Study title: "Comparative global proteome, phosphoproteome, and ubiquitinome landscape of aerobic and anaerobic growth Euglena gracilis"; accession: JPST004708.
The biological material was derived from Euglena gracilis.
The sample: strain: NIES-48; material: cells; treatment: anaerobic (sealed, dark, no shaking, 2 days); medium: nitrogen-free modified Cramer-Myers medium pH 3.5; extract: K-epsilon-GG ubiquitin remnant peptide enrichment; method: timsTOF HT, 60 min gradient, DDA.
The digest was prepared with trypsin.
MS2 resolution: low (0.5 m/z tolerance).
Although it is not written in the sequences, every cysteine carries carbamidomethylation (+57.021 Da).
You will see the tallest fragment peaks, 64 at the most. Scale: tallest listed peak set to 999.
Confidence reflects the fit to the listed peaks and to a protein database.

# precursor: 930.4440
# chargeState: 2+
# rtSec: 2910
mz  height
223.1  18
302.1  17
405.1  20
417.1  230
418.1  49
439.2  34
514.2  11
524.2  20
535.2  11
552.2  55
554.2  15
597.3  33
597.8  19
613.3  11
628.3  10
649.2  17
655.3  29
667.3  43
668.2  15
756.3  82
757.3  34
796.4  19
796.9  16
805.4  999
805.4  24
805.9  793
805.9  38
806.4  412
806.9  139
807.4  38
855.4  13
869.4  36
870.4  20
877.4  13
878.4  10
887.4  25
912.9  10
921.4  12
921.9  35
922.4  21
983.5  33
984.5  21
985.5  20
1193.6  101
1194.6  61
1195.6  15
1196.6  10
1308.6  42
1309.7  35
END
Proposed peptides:
1) SYPGFDPLNLTTDYTR | good, 90%
Elemental formula: C84H122N20O28 | Theoretical neutral mass: 1858.8737 Da | Mass error: -0.2 ppm | Residues whose order the peaks leave open: P3-G4, P7-L8, Y14-R16
Fragment ions: [(223.1, "a2"), (405.1, "b4"), (439.2, "y3"), (552.2, "b5"), (554.2, "y4"), (597.3, "y10²⁺"), (649.2, "b6-H2O"), (655.3, "y5"), (667.3, "b6"), (668.2, "b6+i"), (756.3, "y6"), (757.3, "y6+i"), (805.4, "y14²⁺"), (869.4, "y7"), (870.4, "y7+i"), (877.4, "b8"), (887.4, "y15²⁺"), (983.5, "y8"), (984.5, "y8+i"), (1193.6, "y10"), (1194.6, "y10+i"), (1308.6, "y11"), (1309.7, "y11+i")]